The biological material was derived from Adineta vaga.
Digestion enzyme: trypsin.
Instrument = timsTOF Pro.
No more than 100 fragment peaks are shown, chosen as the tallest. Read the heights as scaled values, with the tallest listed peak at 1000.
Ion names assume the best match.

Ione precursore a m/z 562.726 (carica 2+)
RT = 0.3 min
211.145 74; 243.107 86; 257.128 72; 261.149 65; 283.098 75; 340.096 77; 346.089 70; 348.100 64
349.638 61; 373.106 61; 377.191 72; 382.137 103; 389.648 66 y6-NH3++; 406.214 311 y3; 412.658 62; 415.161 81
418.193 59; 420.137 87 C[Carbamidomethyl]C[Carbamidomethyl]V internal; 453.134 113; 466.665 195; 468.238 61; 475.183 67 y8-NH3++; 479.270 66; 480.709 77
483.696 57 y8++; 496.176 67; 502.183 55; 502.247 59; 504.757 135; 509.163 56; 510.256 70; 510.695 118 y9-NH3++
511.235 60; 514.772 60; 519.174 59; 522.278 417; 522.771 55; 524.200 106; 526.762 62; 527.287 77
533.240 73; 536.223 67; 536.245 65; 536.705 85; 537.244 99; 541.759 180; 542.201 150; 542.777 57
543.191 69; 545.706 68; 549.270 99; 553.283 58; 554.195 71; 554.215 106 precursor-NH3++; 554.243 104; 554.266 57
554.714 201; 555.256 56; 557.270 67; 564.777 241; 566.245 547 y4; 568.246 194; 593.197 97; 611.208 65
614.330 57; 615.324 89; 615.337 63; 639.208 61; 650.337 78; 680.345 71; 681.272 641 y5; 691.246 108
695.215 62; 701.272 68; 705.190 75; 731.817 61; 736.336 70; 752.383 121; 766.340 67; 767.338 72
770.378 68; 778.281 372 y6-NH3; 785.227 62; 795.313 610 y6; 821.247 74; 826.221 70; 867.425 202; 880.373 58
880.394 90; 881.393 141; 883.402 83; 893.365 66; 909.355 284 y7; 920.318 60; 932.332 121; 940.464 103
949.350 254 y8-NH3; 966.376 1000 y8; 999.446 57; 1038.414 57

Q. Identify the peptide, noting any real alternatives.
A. SAGNNDC[Carbamidomethyl]C[Carbamidomethyl]VK
Conf.: 99%

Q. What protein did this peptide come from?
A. J domain-containing protein (XAT740_LOCUS7643, A0A813Z4B3, Adineta ricciae), residues 349 to 358 (not unique: other genes encoding it, 2).

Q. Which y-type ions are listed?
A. y3, y4, y5, y6, y7 and y8.

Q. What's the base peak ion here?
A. m/z 966.376 is due to y8, that is, the last 8 residues (GNNDCCVK), charge 1+.